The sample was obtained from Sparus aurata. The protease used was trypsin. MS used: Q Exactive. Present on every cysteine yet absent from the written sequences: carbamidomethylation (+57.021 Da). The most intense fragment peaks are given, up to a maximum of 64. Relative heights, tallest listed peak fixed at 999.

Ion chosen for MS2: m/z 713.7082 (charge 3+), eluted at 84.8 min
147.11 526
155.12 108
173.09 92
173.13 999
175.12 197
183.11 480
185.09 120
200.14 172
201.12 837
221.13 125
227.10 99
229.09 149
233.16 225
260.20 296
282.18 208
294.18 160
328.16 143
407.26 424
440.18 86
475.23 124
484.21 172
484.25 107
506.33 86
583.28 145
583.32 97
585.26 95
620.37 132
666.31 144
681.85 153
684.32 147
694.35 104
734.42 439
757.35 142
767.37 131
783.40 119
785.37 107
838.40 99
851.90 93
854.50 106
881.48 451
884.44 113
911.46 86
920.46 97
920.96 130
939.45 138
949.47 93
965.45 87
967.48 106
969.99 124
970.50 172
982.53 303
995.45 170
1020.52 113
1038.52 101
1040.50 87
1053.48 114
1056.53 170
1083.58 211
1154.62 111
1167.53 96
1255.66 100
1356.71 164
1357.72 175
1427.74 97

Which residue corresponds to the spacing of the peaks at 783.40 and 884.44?
Gap: 101.04 | Match: threonine (T) | Residue mass: 101.05

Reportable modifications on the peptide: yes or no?
Nope.

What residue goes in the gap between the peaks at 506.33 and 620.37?
Delta = 114.04; match: asparagine (N) (residue mass 114.04).

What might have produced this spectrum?
- VTVSTSHATTATTFNNVFIK (0.99)

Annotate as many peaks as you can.
147.11 is y1 +K | 260.20 is y2 +I | 407.26 is y3 +F | 506.33 is y4 +V | 620.37 is y5 +N | 734.42 is y6 +N | 881.48 is y7 +F | 982.53 is y8 +T | 1083.58 is y9 +T | 1154.62 is y10 +A | 1255.66 is y11 +T | 1356.71 is y12 +T | 1427.74 is y13 +A | 920.46 is y17^2 | 969.99 is y18^2 +V | 1020.52 is y19^2 +T | 201.12 is b2 +VT | 783.40 is b8 | 884.44 is b9 +T | 1056.53 is b11 +TA | 911.46 is y17-H2O^2 | 183.11 is b2-H2O | 282.18 is b3-H2O | 694.35 is b7-H2O | 967.48 is b10-H2O | 484.25 is b10-H2O^2 | 1038.52 is b11-H2O | 173.13 is a2 | 173.09 is int. AT | 229.09 is int. NN | 328.16 is int. NNV | 475.23 is int. FNNV | 920.96 is y17^2 iso1 | 970.50 is y18^2 iso1 | 1357.72 is y12 iso1

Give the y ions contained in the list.
y1, y2, y3, y4, y5, y6, y7, y8, y9, y10, y11, y12, y13, y17, y18 and y19.

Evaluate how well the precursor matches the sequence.
The calculated m/z equals 713.7075; accordingly, the error equals +0.9 ppm.

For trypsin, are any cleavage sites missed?
Missed cleavages: none.

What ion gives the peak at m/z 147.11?
Peak m/z 147.11 -> y1: the last residue (K), charge 1+.